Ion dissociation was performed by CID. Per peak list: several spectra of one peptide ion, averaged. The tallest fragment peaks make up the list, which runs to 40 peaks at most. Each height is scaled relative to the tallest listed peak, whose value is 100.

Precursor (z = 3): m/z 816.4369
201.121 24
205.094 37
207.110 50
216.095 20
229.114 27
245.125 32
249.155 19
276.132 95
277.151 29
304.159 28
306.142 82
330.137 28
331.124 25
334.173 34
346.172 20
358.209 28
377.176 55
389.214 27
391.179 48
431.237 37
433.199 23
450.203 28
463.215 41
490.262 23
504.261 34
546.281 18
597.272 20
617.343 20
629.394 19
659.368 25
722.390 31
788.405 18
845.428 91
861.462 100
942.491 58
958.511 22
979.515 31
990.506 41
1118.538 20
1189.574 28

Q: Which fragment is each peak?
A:
  304.159 y2
  306.142 b3
  330.137 internal SQN
  377.176 b4
  433.199 y3
  490.262 b5
  546.281 y4
  659.368 y5
  788.405 y6
  845.428 y7
  942.491 b18-H2O++
  958.511 y8
  979.515 y17++
  1118.538 y9
  1189.574 y10

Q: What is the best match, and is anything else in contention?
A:
* AAYALSQNVKVIAC(cam)IGELLEER, secure, 99%